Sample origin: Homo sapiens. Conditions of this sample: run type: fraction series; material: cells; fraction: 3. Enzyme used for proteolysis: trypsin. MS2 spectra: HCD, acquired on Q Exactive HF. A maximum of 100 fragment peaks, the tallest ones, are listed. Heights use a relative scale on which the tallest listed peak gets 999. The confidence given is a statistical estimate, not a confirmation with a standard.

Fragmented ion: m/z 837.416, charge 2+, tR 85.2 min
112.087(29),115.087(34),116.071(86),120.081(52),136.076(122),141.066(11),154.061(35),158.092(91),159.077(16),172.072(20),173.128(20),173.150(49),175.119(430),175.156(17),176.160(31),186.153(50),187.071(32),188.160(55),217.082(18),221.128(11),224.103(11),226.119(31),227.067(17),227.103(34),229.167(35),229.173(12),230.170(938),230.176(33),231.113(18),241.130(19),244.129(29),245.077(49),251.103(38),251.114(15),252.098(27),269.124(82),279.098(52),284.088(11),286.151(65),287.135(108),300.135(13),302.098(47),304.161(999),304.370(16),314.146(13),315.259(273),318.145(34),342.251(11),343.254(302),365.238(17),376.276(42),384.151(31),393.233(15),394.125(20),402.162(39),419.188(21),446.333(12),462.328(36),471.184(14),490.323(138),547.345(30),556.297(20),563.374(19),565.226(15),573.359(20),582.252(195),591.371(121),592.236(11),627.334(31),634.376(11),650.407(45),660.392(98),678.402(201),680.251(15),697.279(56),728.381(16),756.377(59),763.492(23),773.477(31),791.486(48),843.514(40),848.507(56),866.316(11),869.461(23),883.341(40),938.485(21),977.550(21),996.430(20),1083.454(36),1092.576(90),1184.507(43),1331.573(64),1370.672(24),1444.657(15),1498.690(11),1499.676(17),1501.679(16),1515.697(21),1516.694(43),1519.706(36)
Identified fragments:
mz,ion
112.087,immonium R-NH3
120.081,immonium F
136.076,immonium Y
158.092,y1-NH3
159.077,internal-GE-CO
175.119,y1
187.071,internal-GE
217.082,internal-ED-CO
227.067,internal-ED-H2O
230.170,whole tag
245.077,internal-ED
251.103,internal-DY-CO
279.098,internal-DY
284.088,internal-GED-H2O
286.151,y2-H2O
287.135,y2-NH3
302.098,internal-GED
304.161,y2
315.259,a1
343.254,b1
394.125,internal-DYD
402.162,y3-NH3
419.188,y3
462.328,a2
490.323,b2
563.374,a3
565.226,y4-NH3
573.359,b3-H2O
582.252,y4
591.371,b3
650.407,a4
660.392,b4-H2O
678.402,b4
680.251,y5-NH3
697.279,y5
763.492,a5
773.477,b5-H2O
791.486,b5
848.507,b6
866.316,y7-NH3
883.341,y7
977.550,b7
996.430,y8
1083.454,y9
1092.576,b8
1184.507,y10
1331.573,y11
1370.672,b10
What it could be:
* [+229.1629]-IFTSIGEDYDER, 0.99
Calculated mass: 1672.8147 Da
Bond coverage: 11 of 11
From protein: Prohibitin 1 (PHB1, P35232)
Organism: Homo sapiens
Observed mass: 1672.817 Da
Residues the ladder does not order: none